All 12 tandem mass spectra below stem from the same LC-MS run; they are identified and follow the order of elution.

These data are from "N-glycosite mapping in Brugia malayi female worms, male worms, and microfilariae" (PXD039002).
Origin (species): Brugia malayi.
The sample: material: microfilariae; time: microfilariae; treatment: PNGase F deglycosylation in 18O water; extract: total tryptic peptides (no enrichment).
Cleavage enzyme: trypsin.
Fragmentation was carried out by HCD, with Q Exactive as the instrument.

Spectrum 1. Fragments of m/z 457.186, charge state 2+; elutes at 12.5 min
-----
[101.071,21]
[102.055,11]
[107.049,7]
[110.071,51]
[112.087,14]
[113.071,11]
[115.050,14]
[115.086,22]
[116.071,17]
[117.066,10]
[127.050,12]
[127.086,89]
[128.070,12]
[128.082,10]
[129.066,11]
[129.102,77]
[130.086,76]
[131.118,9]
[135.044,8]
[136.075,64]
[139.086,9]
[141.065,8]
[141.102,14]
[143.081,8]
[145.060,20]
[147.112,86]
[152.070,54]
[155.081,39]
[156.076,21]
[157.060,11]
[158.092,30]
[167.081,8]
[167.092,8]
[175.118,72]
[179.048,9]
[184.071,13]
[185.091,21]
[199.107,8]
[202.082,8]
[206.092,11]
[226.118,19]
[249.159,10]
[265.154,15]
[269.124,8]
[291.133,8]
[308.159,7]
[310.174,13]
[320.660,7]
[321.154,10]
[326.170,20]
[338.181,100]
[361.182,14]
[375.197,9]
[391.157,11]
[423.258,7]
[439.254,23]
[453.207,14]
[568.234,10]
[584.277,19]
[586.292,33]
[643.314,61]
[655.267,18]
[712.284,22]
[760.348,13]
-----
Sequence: GGSGSDDYR - secure
Calculated mass: 912.3573 Da
Explained intensity: 27%
Backbone bonds with an ion: 7 of 8
Species: Brugia malayi
Neutral mass: 912.357 Da
Explained peaks: [(175.118, "y1"), (338.181, "y2"), (453.207, "y3"), (568.234, "y4"), (655.267, "y5"), (712.284, "y6"), (115.050, "b2"), (202.082, "b3"), (158.092, "y1-NH3"), (321.154, "y2-NH3"), (391.157, "y7-H2O++"), (184.071, "b3-H2O"), (112.087, "imm. R-NH3"), (136.075, "imm. Y")]

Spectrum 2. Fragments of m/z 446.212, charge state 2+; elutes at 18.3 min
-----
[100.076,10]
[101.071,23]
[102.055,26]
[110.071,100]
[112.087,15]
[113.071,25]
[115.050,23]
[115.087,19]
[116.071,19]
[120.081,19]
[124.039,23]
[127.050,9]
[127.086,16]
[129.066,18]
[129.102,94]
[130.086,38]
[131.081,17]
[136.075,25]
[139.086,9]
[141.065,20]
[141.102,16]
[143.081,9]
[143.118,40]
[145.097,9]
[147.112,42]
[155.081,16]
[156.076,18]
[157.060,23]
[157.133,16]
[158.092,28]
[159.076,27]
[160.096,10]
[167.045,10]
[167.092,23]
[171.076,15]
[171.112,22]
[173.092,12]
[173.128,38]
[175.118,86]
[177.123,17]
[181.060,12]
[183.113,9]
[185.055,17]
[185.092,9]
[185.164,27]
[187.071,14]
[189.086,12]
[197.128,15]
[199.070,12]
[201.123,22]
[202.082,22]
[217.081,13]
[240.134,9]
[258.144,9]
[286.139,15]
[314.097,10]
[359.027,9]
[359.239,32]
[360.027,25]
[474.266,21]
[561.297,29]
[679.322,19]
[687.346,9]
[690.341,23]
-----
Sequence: SNESDAIR - secure
Calculated mass: 890.4094 Da
Explained intensity: 22%
Backbone bonds with an ion: 5 of 7
Species: Brugia malayi
Neutral mass: 890.409 Da
Explained peaks: [(175.118, "y1"), (359.239, "y3"), (474.266, "y4"), (561.297, "y5"), (690.341, "y6"), (202.082, "b2"), (158.092, "y1-NH3"), (185.055, "b2-NH3"), (314.097, "b3-NH3"), (102.055, "imm. E"), (112.087, "imm. R-NH3")]

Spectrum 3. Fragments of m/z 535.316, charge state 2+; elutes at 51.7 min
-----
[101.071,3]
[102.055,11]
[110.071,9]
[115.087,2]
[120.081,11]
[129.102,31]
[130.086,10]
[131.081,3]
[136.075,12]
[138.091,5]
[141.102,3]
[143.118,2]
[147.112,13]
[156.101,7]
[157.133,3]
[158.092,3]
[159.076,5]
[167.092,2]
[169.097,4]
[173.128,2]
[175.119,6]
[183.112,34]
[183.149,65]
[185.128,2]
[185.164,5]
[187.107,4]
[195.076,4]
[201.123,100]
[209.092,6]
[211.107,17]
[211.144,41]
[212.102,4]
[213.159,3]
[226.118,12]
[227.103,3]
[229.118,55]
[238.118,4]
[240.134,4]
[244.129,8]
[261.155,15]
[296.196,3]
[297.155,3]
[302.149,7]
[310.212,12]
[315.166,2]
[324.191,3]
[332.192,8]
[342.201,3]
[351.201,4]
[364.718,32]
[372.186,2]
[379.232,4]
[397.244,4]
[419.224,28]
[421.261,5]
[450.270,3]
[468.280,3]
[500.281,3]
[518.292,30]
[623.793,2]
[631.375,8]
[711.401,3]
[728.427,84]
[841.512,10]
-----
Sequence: EVIPIVSANK - secure
Calculated mass: 1068.6179 Da
Explained intensity: 79%
Backbone bonds with an ion: 8 of 9
Species: Brugia malayi
Neutral mass: 1068.617 Da
Explained peaks: [(147.112, "y1"), (261.155, "y2"), (332.192, "y3"), (419.224, "y4"), (518.292, "y5"), (631.375, "y6"), (728.427, "y7"), (364.718, "y7++"), (841.512, "y8"), (421.261, "y8++"), (229.118, "b2"), (342.201, "b3"), (129.102, "y1-H2O"), (130.086, "y1-NH3"), (244.129, "y2-NH3"), (315.166, "y3-NH3"), (500.281, "y5-H2O"), (711.401, "y7-NH3"), (211.107, "b2-H2O"), (324.191, "b3-H2O"), (102.055, "a1"), (201.123, "a2"), (131.081, "internal SA-CO"), (159.076, "internal SA"), (169.097, "internal VS-H2O"), (183.149, "internal IP-CO"), (185.164, "internal VI-CO"), (187.107, "internal VS"), (211.144, "internal IP"), (213.159, "internal VI"), (310.212, "internal VIP"), (372.186, "internal VSAN"), (397.244, "internal PIVS"), (468.280, "internal PIVSA")]

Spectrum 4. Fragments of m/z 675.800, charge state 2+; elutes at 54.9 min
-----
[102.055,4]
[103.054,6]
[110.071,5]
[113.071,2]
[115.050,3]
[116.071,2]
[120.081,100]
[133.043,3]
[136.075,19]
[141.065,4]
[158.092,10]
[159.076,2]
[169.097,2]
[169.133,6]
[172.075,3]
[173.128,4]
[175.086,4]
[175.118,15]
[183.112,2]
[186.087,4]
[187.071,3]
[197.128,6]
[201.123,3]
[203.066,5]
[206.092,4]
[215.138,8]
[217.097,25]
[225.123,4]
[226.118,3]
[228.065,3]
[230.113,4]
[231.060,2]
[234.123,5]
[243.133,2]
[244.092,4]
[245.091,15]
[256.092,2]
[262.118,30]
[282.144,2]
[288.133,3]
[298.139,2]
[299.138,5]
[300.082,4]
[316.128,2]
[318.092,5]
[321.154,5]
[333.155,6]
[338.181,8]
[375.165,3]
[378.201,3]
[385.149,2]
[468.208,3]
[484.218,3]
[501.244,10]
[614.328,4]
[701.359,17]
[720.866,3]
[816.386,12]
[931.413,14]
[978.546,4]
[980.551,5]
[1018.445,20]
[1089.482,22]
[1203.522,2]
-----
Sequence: FNASDDSLYYR - secure
Calculated mass: 1349.5888 Da
Explained intensity: 71%
Backbone bonds with an ion: 10 of 10
Species: Brugia malayi
Neutral mass: 1349.585 Da
Explained peaks: [(175.118, "y1"), (338.181, "y2"), (501.244, "y3"), (614.328, "y4"), (701.359, "y5"), (816.386, "y6"), (931.413, "y7"), (1018.445, "y8"), (1089.482, "y9"), (1203.522, "y10"), (262.118, "b2"), (333.155, "b3"), (158.092, "y1-NH3"), (321.154, "y2-NH3"), (484.218, "y3-NH3"), (245.091, "b2-NH3"), (316.128, "b3-NH3"), (234.123, "a2"), (141.065, "internal AS-H2O"), (159.076, "internal AS"), (173.128, "internal SL-CO"), (183.112, "internal SL-H2O"), (186.087, "internal NA"), (201.123, "internal SL"), (203.066, "internal SD"), (231.060, "internal DD"), (300.082, "internal SDD-H2O"), (318.092, "internal SDD"), (120.081, "imm. F"), (136.075, "imm. Y")]

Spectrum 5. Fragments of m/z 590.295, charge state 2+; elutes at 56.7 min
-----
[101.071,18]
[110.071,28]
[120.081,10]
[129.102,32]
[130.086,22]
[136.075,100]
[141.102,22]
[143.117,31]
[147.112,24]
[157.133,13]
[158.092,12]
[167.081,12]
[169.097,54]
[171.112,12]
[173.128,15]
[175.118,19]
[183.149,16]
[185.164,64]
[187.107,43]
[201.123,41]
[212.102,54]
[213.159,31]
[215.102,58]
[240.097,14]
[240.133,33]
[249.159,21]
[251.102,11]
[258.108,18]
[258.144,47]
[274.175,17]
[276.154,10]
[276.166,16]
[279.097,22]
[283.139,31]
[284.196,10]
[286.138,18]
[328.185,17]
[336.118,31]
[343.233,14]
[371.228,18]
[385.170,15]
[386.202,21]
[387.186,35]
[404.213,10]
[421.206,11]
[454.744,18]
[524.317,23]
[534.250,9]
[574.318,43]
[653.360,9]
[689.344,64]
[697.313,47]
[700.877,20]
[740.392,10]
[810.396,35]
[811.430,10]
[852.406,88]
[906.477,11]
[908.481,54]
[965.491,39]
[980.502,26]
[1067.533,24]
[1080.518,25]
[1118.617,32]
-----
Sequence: VDIYDGLQEK - probable
Calculated mass: 1178.5819 Da
Explained intensity: 42%
Backbone bonds with an ion: 8 of 9
Species: Brugia malayi
Neutral mass: 1178.575 Da
Explained peaks: [(147.112, "y1"), (276.154, "y2"), (404.213, "y3"), (574.318, "y5"), (689.344, "y6"), (852.406, "y7"), (965.491, "y8"), (1080.518, "y9"), (215.102, "b2"), (328.185, "b3"), (129.102, "y1-H2O"), (130.086, "y1-NH3"), (258.144, "y2-H2O"), (386.202, "y3-H2O"), (387.186, "y3-NH3"), (187.107, "a2"), (286.138, "internal DGL"), (336.118, "internal YDG"), (101.071, "imm. Q"), (136.075, "imm. Y")]
Another precursor seems to contribute: ISGLIYEETR (2+), giving y1 175.118, b2 201.123, y2 276.166, b4 371.228, y4 534.250, y5 697.313, y6 810.396, y8 980.502, y9 1067.533

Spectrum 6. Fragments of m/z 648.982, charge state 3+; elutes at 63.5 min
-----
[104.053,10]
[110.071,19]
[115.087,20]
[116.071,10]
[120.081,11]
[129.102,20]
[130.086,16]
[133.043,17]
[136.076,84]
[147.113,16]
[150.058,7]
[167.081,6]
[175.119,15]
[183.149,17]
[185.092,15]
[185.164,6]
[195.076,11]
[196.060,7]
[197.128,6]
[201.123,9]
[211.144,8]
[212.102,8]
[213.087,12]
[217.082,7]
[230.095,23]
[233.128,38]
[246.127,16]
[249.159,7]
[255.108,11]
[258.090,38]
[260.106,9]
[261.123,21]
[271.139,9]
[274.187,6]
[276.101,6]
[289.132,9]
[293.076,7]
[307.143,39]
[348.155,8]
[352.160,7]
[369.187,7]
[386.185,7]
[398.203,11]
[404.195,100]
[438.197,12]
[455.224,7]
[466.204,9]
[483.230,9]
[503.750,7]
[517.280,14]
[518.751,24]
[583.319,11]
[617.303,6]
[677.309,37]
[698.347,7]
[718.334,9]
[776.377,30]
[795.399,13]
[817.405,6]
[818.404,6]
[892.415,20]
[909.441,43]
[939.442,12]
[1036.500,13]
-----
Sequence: NPDRPITDPYVC(cam)LPC(cam)K - secure
Calculated mass: 1943.9234 Da
Explained intensity: 72%
Backbone bonds with an ion: 10 of 15
Neutral mass: 1943.924 Da
Explained peaks: [(147.113, "y1"), (307.143, "y2"), (404.195, "y3"), (517.280, "y4"), (677.309, "y5"), (776.377, "y6"), (939.442, "y7"), (1036.500, "y8"), (518.751, "y8++"), (212.102, "b2"), (483.230, "b4"), (909.441, "b8"), (455.224, "b8++"), (503.750, "b9++"), (129.102, "y1-H2O"), (130.086, "y1-NH3"), (289.132, "y2-H2O"), (386.185, "y3-H2O"), (195.076, "b2-NH3"), (466.204, "b4-NH3"), (892.415, "b8-NH3"), (183.149, "internal PI-CO"), (185.092, "internal PD-CO"), (211.144, "internal PI"), (213.087, "internal PD"), (217.082, "internal TD"), (230.095, "internal PC(cam)-CO"), (233.128, "internal PY-CO"), (258.090, "internal PC(cam)"), (260.106, "internal VC(cam)"), (261.123, "internal PY"), (369.187, "internal PDR"), (133.043, "imm. C(cam)"), (136.076, "imm. Y")]

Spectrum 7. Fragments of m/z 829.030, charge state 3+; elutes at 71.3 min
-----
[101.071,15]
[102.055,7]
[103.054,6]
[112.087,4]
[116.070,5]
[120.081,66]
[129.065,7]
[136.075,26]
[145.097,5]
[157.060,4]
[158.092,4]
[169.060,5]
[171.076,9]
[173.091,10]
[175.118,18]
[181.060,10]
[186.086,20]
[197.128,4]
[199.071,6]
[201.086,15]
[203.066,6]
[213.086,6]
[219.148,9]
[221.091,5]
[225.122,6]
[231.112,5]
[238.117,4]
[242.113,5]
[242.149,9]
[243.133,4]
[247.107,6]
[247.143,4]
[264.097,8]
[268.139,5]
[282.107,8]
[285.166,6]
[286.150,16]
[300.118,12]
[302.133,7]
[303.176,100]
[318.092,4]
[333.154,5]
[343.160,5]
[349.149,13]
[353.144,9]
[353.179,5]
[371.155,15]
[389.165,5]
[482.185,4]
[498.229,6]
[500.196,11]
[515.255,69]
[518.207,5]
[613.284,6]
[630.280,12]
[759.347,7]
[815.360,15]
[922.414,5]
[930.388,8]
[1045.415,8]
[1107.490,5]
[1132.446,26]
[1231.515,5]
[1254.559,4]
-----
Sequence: ESTAELQYGQFVSDDGQDPDQR - secure
Calculated mass: 2484.0677 Da
Explained intensity: 85%
Backbone bonds with an ion: 14 of 21
Species: Brugia malayi
Neutral mass: 2484.068 Da
Explained peaks: [(175.118, "y1"), (303.176, "y2"), (515.255, "y4"), (630.280, "y5"), (815.360, "y7"), (930.388, "y8"), (1045.415, "y9"), (1132.446, "y10"), (1231.515, "y11"), (389.165, "b4"), (518.207, "b5"), (759.347, "b7"), (922.414, "b8"), (1107.490, "b10"), (1254.559, "b11"), (158.092, "y1-NH3"), (285.166, "y2-H2O"), (286.150, "y2-NH3"), (498.229, "y4-NH3"), (199.071, "b2-H2O"), (300.118, "b3-H2O"), (371.155, "b4-H2O"), (500.196, "b5-H2O"), (613.284, "b6-H2O"), (102.055, "a1"), (145.097, "internal TA-CO"), (173.091, "internal TA"), (186.086, "internal GQ"), (201.086, "internal AE"), (203.066, "internal SD"), (213.086, "internal DP"), (219.148, "internal FV-CO"), (221.091, "internal YG"), (225.122, "internal EL-H2O"), (242.149, "internal LQ"), (243.133, "internal EL"), (247.143, "internal FV"), (302.133, "internal TAE"), (318.092, "internal SDD"), (333.154, "internal GQF"), (349.149, "internal QYG"), (101.071, "imm. Q"), (112.087, "imm. R-NH3"), (120.081, "imm. F"), (136.075, "imm. Y")]

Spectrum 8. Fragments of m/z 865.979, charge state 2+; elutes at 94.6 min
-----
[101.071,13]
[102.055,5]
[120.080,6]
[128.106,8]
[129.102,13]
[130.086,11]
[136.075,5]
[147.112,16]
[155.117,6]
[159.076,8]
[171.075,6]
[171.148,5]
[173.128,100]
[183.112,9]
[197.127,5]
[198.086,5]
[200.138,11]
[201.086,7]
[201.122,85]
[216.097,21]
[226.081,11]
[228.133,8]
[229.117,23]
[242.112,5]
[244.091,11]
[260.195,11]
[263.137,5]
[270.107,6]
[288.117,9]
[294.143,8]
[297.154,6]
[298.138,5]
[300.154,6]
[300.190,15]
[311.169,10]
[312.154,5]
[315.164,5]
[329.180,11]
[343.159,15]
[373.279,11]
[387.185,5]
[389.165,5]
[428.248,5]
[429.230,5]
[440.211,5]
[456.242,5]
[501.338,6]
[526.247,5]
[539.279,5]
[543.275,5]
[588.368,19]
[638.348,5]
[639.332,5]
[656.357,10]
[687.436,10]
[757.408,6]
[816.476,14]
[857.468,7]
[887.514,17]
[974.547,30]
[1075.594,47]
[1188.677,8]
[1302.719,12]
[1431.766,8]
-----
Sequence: TVVENLTSAEVSQLIK - secure
Calculated mass: 1729.9462 Da
Explained intensity: 90%
Backbone bonds with an ion: 14 of 15
Species: Brugia malayi
Neutral mass: 1729.943 Da
Explained peaks: [(147.112, "y1"), (260.195, "y2"), (373.279, "y3"), (501.338, "y4"), (588.368, "y5"), (687.436, "y6"), (816.476, "y7"), (887.514, "y8"), (974.547, "y9"), (1075.594, "y10"), (1188.677, "y11"), (1302.719, "y12"), (1431.766, "y13"), (201.122, "b2"), (300.190, "b3"), (429.230, "b4"), (543.275, "b5"), (656.357, "b6"), (757.408, "b7"), (129.102, "y1-H2O"), (130.086, "y1-NH3"), (183.112, "b2-H2O"), (526.247, "b5-NH3"), (638.348, "b6-H2O"), (639.332, "b6-NH3"), (173.128, "a2"), (857.468, "precursor-NH3++"), (159.076, "internal SA"), (198.086, "internal SQ-H2O"), (200.138, "internal NL-CO"), (201.086, "internal AE"), (216.097, "internal SQ"), (226.081, "internal EN-H2O"), (228.133, "internal NL"), (229.117, "internal VE"), (244.091, "internal EN"), (270.107, "internal SAE-H2O"), (288.117, "internal SAE"), (297.154, "internal VSQ-H2O"), (300.154, "internal AEV"), (311.169, "internal NLT-H2O"), (315.164, "internal VSQ"), (329.180, "internal NLT"), (343.159, "internal VEN"), (387.185, "internal SAEV"), (389.165, "internal TSAE"), (428.248, "internal VSQL"), (456.242, "internal VENL"), (101.071, "imm. Q"), (102.055, "imm. E")]

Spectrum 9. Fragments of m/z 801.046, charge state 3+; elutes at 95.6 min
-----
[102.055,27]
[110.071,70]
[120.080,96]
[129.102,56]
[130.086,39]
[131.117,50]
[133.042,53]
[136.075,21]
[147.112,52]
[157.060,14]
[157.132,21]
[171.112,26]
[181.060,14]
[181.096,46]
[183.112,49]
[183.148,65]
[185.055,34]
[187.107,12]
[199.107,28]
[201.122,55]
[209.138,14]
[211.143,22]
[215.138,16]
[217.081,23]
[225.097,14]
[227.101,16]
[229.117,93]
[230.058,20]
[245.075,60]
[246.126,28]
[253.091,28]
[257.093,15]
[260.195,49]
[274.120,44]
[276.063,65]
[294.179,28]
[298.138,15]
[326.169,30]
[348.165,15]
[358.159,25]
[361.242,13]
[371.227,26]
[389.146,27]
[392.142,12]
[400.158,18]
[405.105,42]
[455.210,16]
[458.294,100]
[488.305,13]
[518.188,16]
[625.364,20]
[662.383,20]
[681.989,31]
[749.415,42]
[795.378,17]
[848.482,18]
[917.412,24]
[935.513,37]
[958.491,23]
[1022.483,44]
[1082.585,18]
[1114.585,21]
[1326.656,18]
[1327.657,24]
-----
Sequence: LDEPIDESDC(cam)IGVAFDHVELK - secure
Calculated mass: 2400.1155 Da
Explained intensity: 43%
Backbone bonds with an ion: 11 of 20
Species: Brugia malayi
Neutral mass: 2400.116 Da
Explained peaks: [(147.112, "y1"), (260.195, "y2"), (488.305, "y4"), (625.364, "y5"), (958.491, "y8"), (1114.585, "y10"), (795.378, "y14++"), (917.412, "y16++"), (1022.483, "y18++"), (681.989, "y18+++"), (229.117, "b2"), (358.159, "b3"), (455.210, "b4"), (129.102, "y1-H2O"), (130.086, "y1-NH3"), (371.227, "y3-H2O"), (201.122, "a2"), (326.169, "internal PID"), (400.158, "internal FDH"), (102.055, "imm. E"), (110.071, "imm. H"), (120.080, "imm. F"), (133.042, "imm. C(cam)")]
Another precursor seems to contribute: IC(cam)DEFSVSGFPTLK (2+), giving b2 274.120, y3 361.242, b3 389.146, y4 458.294, b4 518.188, y6 662.383, y7 749.415, y8 848.482, y9 935.513, y10 1082.585, y12 1326.656

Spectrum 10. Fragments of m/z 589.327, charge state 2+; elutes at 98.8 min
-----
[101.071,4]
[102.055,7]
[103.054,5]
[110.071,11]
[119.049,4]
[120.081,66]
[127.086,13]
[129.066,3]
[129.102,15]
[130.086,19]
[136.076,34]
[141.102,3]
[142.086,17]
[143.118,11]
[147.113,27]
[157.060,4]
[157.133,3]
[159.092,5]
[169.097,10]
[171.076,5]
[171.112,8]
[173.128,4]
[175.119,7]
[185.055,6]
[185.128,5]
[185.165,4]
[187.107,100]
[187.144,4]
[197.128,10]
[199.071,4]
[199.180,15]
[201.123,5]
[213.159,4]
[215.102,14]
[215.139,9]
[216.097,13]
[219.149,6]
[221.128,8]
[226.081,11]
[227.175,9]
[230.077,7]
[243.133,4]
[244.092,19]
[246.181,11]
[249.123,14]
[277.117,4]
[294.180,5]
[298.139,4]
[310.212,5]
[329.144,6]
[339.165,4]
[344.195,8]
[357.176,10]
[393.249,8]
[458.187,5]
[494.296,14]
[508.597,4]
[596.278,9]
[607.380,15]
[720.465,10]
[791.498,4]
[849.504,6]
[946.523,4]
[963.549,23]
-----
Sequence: DVNELLTFVK - secure
Calculated mass: 1176.6390 Da
Explained intensity: 67%
Backbone bonds with an ion: 8 of 9
Neutral mass: 1176.639 Da
Explained peaks: [(147.113, "y1"), (246.181, "y2"), (393.249, "y3"), (494.296, "y4"), (607.380, "y5"), (720.465, "y6"), (849.504, "y7"), (963.549, "y8"), (215.102, "b2"), (329.144, "b3"), (458.187, "b4"), (129.102, "y1-H2O"), (130.086, "y1-NH3"), (946.523, "y8-NH3"), (187.107, "a2"), (187.144, "internal LT-CO"), (197.128, "internal LT-H2O"), (199.180, "internal LL-CO"), (215.139, "internal LT"), (216.097, "internal NE-CO"), (221.128, "internal TF-CO"), (226.081, "internal NE-H2O"), (227.175, "internal LL"), (243.133, "internal EL"), (244.092, "internal NE"), (249.123, "internal TF"), (339.165, "internal NEL-H2O"), (357.176, "internal NEL"), (102.055, "imm. E"), (120.081, "imm. F")]

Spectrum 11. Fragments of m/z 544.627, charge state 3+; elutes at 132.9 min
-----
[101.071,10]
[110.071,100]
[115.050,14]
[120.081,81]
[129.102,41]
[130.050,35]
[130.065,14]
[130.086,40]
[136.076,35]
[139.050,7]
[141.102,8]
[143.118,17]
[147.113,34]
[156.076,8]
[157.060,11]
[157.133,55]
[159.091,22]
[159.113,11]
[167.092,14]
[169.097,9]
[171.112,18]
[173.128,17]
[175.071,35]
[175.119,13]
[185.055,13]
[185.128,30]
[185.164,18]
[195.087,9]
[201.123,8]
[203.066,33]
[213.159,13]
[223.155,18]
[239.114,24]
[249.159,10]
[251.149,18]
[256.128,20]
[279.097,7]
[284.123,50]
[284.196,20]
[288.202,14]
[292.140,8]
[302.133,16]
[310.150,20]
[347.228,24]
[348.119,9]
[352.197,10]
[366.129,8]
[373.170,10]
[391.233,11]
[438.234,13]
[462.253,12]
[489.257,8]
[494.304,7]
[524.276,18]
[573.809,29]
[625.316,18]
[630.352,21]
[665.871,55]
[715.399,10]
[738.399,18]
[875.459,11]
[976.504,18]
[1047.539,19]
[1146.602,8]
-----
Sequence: DSVAIVATHIYDSLK - secure
Calculated mass: 1630.8566 Da
Explained intensity: 75%
Backbone bonds with an ion: 12 of 14
Species: Brugia malayi
Neutral mass: 1630.859 Da
Explained peaks: [(147.113, "y1"), (347.228, "y3"), (462.253, "y4"), (625.316, "y5"), (738.399, "y6"), (875.459, "y7"), (438.234, "y7++"), (976.504, "y8"), (1047.539, "y9"), (524.276, "y9++"), (1146.602, "y10"), (573.809, "y10++"), (630.352, "y11++"), (665.871, "y12++"), (715.399, "y13++"), (203.066, "b2"), (302.133, "b3"), (373.170, "b4"), (129.102, "y1-H2O"), (130.086, "y1-NH3"), (185.055, "b2-H2O"), (284.123, "b3-H2O"), (175.071, "a2"), (143.118, "internal VA-CO"), (157.133, "internal AI-CO"), (171.112, "internal VA"), (173.128, "internal SL-CO"), (185.128, "internal AI"), (185.164, "internal IV-CO"), (201.123, "internal SL"), (213.159, "internal IV"), (223.155, "internal HI-CO"), (239.114, "internal TH"), (251.149, "internal HI"), (279.097, "internal YD"), (284.196, "internal VAI"), (292.140, "internal ATH-H2O"), (310.150, "internal ATH"), (348.119, "internal YDS-H2O"), (352.197, "internal THI"), (366.129, "internal YDS"), (110.071, "imm. H"), (136.076, "imm. Y")]

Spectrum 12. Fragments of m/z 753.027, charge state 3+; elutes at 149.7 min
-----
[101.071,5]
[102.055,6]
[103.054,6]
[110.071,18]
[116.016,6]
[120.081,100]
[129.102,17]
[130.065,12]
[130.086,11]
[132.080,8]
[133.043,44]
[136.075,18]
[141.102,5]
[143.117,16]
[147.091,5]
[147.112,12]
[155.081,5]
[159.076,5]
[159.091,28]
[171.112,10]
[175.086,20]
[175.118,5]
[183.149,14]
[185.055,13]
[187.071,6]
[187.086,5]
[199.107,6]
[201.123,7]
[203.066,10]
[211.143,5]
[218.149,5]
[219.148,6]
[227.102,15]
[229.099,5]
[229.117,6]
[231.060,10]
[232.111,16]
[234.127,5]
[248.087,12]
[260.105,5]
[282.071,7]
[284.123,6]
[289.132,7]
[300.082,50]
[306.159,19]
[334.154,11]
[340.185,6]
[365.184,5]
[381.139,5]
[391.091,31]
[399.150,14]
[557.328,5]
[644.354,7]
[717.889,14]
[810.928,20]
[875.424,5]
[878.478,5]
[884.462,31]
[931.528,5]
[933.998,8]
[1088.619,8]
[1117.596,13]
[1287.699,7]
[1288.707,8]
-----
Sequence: DDC(cam)VFWFGIGEAFRPELAK - secure
Calculated mass: 2256.0674 Da
Explained intensity: 63%
Backbone bonds with an ion: 11 of 18
Species: Brugia malayi
Neutral mass: 2256.059 Da
Explained peaks: [(147.112, "y1"), (218.149, "y2"), (557.328, "y5"), (931.528, "y8"), (1117.596, "y10"), (1287.699, "y12"), (644.354, "y12++"), (717.889, "y13++"), (810.928, "y14++"), (884.462, "y15++"), (933.998, "y16++"), (231.060, "b2"), (391.091, "b3"), (129.102, "y1-H2O"), (130.086, "y1-NH3"), (201.123, "y2-NH3"), (203.066, "a2"), (143.117, "internal GI-CO"), (159.076, "internal GE-CO"), (171.112, "internal GI"), (187.071, "internal GE"), (199.107, "internal PE-CO"), (227.102, "internal PE"), (232.111, "internal C(cam)V-CO"), (260.105, "internal C(cam)V"), (306.159, "internal FW-CO"), (334.154, "internal FW"), (340.185, "internal PEL"), (102.055, "imm. E"), (120.081, "imm. F"), (133.043, "imm. C(cam)"), (159.091, "imm. W"), (1288.707, "y12 M+1")]